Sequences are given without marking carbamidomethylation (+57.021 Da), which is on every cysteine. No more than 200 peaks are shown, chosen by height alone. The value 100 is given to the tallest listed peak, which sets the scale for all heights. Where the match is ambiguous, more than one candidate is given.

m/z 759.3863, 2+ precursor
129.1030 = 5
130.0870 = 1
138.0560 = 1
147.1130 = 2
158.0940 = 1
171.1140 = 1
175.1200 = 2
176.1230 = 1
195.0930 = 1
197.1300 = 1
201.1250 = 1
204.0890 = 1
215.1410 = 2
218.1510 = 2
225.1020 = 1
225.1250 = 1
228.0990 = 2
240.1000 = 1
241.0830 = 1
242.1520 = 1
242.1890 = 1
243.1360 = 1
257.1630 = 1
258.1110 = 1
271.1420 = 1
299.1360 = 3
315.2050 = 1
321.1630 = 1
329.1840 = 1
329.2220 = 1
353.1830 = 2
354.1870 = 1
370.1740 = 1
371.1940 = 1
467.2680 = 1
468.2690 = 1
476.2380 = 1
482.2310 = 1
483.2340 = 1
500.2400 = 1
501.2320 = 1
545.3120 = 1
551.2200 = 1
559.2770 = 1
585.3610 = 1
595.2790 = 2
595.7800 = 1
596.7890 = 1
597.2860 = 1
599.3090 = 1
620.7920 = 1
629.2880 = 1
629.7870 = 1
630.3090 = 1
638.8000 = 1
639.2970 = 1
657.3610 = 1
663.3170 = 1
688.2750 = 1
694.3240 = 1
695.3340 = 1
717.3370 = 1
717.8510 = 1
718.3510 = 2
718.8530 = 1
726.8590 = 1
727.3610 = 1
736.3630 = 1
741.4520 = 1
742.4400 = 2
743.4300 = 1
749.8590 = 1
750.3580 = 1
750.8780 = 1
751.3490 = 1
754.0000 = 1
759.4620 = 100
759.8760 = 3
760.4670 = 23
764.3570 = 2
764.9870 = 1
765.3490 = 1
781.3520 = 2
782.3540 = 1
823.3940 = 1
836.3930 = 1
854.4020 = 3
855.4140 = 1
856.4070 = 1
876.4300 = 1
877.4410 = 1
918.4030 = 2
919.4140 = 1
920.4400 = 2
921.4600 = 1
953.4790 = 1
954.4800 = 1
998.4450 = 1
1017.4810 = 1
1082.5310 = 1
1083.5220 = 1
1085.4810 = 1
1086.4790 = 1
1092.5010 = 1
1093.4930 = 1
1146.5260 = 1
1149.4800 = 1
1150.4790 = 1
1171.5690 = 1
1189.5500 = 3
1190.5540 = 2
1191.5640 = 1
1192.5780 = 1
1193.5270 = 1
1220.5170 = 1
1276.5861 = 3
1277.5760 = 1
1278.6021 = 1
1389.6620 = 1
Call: KISPGDGVTTSGAGDR [99%]
Modifications: none; Molecular formula: C61H104N20O25; Matched intensity: 11%; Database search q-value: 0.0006; Observed mass: 1516.758 Da
Peaks accounted for: 158.0940 y1-NH3 | 175.1200 y1 | 176.1230 y1 iso1 | 242.1890 b2 | 329.2220 b3 | 595.2790 y13²⁺ | 595.7800 y13²⁺ iso1 | 629.7870 y14-H2O²⁺ | 638.8000 y14²⁺ | 639.2970 y14²⁺ iso1 | 663.3170 y7 | 750.8780 parent-NH3²⁺ | 764.3570 y8 | 920.4400 y10 | 1017.4810 y11-H2O | 1092.5010 y12 | 1189.5500 y13 | 1190.5540 y13 iso1 | 1191.5640 y13 iso2 | 1276.5861 y14 | 1389.6620 y15

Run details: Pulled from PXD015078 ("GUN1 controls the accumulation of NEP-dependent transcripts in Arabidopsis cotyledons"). Sampled organism(s): Arabidopsis thaliana. Experimental condition: strain: Col-0; genotype: wild type; material: seedlings (cotyledons); treatment: lincomycin; time: 6 days after sowing; extract: soluble protein fraction. The sample was digested using trypsin. The experiment used Q Exactive as its mass spectrometer.